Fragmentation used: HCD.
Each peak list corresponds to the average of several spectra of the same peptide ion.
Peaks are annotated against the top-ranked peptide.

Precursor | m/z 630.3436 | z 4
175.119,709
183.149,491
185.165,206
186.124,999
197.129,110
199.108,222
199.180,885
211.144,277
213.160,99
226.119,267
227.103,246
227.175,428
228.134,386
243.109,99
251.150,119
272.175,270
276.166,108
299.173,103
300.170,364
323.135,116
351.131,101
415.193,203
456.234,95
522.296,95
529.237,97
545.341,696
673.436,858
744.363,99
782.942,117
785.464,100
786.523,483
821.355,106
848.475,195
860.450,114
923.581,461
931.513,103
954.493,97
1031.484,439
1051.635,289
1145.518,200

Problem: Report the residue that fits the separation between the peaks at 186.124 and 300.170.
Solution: A difference of 114.046 is observed; it matches asparagine (N), residue mass 114.043.

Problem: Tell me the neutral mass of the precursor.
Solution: Computed: 2517.345 Da. Method: (m/z − 1.00728) × 4.

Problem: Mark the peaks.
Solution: 175.119 is y1; 183.149 is PL-CO internal; 185.165 is LV-CO internal; 186.124 is b2; 199.108 is PE-CO internal; 211.144 is PL internal; 213.160 is LV internal; 227.103 is PE internal; 251.150 is HL internal; 272.175 is a3; 276.166 is y2; 300.170 is b3; 415.193 is b4; 522.296 is y13+++; 529.237 is b5; 545.341 is y5; 673.436 is y6; 782.942 is y13++; 786.523 is y7; 923.581 is y8; 931.513 is y16++; 954.493 is b9; 1051.635 is y9

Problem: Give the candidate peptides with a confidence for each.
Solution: GKNDNKPLSPETWQHLKGLVTR (high, 99%)

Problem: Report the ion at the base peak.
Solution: For m/z 186.124, the assignment is b2: the first 2 residues (GK), charge 1+.